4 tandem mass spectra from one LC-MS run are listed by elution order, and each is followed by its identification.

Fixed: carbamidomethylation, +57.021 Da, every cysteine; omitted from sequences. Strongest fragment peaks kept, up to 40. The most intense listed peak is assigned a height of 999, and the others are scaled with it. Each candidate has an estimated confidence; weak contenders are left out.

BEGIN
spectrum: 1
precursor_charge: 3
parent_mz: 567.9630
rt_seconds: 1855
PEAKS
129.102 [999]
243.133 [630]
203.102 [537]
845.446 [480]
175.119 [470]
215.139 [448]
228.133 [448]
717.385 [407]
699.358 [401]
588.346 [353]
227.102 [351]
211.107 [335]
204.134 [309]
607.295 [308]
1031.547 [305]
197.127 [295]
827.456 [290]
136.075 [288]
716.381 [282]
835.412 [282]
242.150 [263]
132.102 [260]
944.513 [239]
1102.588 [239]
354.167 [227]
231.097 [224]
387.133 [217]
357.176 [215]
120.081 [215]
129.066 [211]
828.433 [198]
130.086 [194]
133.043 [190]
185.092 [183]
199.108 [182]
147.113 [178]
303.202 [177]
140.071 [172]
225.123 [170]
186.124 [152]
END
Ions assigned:
y1: 175.12
b2-NH3: 211.11
b2: 228.13
b3: 357.18
y5: 588.35
y6: 717.39
y7: 845.45
y8: 944.51
y9: 1031.55
y10: 1102.59
Likeliest peptide: VQELEASVQEGKLDR picked at isotope +1
P(correct): 0.90
Other candidates: none
Organism: Homo sapiens
Observed mass: 1700.867 Da (M+1 peak)

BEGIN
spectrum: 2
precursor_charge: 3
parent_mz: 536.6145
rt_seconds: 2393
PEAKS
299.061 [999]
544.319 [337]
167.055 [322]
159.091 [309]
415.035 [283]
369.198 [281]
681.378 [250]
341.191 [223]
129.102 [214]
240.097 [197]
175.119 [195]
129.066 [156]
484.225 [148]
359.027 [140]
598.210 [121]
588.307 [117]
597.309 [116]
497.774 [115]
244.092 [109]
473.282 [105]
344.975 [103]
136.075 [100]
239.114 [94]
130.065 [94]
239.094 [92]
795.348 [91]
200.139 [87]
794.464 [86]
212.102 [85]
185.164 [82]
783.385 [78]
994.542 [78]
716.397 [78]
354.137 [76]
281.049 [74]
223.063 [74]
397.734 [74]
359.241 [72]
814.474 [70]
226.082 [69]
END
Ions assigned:
y1: 175.12
b2-H2O: 239.11
b2-NH3: 240.10
y6++: 341.19
b3-NH3: 354.14
y3: 359.24
y7++: 397.73
y4: 473.28
y9++: 497.77
y5: 544.32
y6: 681.38
y7: 794.46
y9: 994.54
Likeliest peptide: QQNELAELHANLAR picked at isotope +1
P(correct): 0.90
Other candidates: none
Organism: Homo sapiens
Observed mass: 1606.822 Da (M+1 peak)

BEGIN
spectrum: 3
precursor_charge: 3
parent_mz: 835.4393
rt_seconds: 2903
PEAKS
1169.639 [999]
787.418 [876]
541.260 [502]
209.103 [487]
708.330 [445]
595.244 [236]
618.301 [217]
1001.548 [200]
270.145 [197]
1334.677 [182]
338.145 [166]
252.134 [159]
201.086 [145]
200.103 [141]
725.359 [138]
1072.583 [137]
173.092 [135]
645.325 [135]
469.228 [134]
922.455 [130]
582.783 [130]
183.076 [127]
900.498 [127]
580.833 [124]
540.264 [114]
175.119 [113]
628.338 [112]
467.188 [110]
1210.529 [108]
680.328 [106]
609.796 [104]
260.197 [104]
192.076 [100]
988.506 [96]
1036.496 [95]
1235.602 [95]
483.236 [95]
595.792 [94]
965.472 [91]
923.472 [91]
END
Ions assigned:
AT internal: 173.09
EA-H2O internal: 183.08
AQ internal: 200.10
EA internal: 201.09
b2: 209.10
PAT-H2O internal: 252.13
PAT internal: 270.15
b3: 338.15
b4: 467.19
PELE internal: 469.23
b8++: 483.24
PELEA internal: 540.26
b10++: 582.78
b5: 595.24
b11-NH3++: 609.80
b11++: 618.30
b6: 708.33
y7: 787.42
y8: 900.50
b8: 965.47
y9: 1001.55
b9: 1036.50
y10: 1072.58
y11: 1169.64
b11: 1235.60
b12: 1334.68
Likeliest peptide: AHEEQLKEAQAVPATLPELEATK picked at isotope +1
P(correct): 0.90
Other candidates: none
Organism: Homo sapiens
Observed mass: 2503.296 Da (M+1 peak)

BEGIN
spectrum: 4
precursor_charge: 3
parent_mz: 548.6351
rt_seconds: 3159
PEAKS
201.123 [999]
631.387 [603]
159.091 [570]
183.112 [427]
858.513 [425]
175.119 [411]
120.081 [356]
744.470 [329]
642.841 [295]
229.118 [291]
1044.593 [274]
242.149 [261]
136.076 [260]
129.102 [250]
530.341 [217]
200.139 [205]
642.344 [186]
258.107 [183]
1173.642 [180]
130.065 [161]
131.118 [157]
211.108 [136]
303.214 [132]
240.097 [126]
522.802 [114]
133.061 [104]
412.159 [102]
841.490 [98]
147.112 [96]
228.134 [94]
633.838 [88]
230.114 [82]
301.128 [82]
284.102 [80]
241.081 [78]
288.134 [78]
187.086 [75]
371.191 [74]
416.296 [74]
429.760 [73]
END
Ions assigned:
Imm-W: 159.09
y1: 175.12
y3-NH3++: 200.14
a2: 201.12
b2-H2O: 211.11
NL internal: 228.13
b2: 229.12
QE-CO internal: 230.11
QE-H2O internal: 240.10
IQ internal: 242.15
QE internal: 258.11
WN internal: 301.13
y2: 303.21
IQE internal: 371.19
y3: 416.30
y7++: 429.76
y8++: 522.80
y4: 530.34
y5: 631.39
y10-H2O++: 642.34
y10-NH3++: 642.84
y6: 744.47
y7-NH3: 841.49
y7: 858.51
y8: 1044.59
y9: 1173.64
Likeliest peptide: EVIQEWNLTNIKR picked at isotope +1
P(correct): 0.90
Other candidates: none
Organism: Homo sapiens
Observed mass: 1642.883 Da (M+1 peak)

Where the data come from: The sample analysed here came from Homo sapiens. Proteomic study of a single rheumatoid arthritis patient with inadequate response to DMARDs, sampled before and after 4 months of IL6 receptor inhibition with tocilizumab. Five leukocyte populations (CD14, CD4, CD8, CD19, CD56) were isolated by positive enrichment and profiled, with three replicate runs per population and time point. Conditions of this sample: clinical group: rheumatoid arthritis; material: CD14+ monocytes; treatment: tocilizumab; time: 4 months; method: LC-MS/MS Q Exactive. Digestion of the proteins employed trypsin. Method used for fragmentation: HCD.